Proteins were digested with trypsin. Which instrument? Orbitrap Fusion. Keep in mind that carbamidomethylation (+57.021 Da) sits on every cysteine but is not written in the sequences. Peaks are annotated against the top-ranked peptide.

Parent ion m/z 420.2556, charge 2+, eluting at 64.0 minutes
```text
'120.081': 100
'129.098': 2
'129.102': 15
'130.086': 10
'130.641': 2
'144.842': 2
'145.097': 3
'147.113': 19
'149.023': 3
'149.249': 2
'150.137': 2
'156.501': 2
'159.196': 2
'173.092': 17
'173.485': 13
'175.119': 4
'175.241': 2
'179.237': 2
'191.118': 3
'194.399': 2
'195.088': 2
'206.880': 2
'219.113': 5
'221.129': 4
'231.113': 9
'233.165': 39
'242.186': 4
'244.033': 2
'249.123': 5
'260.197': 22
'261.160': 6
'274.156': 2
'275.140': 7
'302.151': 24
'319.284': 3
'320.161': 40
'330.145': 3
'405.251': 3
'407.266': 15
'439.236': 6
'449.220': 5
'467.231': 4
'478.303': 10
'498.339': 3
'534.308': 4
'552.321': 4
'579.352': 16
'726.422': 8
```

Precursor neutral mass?
Subtract 1.00728 from the m/z and multiply the result by 2: 838.497 Da.

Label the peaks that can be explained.
y1 +K 147.113 | y2 +I 260.197 | y3 +F 407.266 | y4 +A 478.303 | y5 +T 579.352 | y6 +F 726.422 | b2 +LF 261.160 | y1-H2O 129.102 | y1-NH3 130.086 | y2-H2O 242.186 | a2 233.165 | internal-TA-CO 145.097 | internal-TA 173.092 | internal-AF-CO 191.118 | internal-AF 219.113 | internal-FT-CO 221.129 | internal-FT-H2O 231.113 | internal-FT 249.123 | internal-FTA-H2O 302.151 | internal-FTA 320.161 | internal-FTAF 467.231 | Imm-F 120.081

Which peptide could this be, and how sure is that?
1. LFTAFIK (0.99)